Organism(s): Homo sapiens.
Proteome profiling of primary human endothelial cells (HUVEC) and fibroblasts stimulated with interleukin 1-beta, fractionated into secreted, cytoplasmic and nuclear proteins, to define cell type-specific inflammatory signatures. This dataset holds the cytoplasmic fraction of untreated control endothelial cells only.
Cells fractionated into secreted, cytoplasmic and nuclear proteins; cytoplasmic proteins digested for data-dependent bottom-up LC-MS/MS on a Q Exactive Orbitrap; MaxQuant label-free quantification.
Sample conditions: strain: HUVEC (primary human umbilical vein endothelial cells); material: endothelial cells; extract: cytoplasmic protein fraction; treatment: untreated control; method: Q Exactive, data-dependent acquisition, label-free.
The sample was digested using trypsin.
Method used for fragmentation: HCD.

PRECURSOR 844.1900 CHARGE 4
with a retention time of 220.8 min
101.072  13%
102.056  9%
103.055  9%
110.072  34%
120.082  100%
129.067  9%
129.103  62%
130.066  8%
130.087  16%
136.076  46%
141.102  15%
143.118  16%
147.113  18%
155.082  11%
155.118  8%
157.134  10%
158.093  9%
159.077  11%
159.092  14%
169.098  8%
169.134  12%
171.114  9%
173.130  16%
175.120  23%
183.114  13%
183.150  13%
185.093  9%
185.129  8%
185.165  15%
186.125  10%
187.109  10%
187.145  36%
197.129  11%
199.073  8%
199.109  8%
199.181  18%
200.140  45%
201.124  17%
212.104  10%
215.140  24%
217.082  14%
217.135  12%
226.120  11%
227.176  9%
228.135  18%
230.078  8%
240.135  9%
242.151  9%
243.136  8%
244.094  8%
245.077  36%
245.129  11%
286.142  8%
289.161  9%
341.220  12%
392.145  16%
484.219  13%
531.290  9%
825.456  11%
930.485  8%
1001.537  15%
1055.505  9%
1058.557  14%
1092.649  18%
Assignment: DEFLIQASPRDPENFPFVVLGNKIDLENR picked at isotope +1
Reliability: strong
Mods: none
Chemical formula: C152H234N40O47
Explained intensity: 26%
Bonds covered: 7 of 28
Organism: Homo sapiens
Residues the ladder does not order: D1-E2, L4-L20, N22-D25, L26-E27
Identified fragments: 175.120 is y1, 289.161 is y2, 531.290 is y4, 1001.537 is y8, 1058.557 is y9, 245.077 is b2, 392.145 is b3, 158.093 is y1-NH3, 217.082 is a2, 101.072 is immonium Q, 102.056 is immonium E, 120.082 is immonium F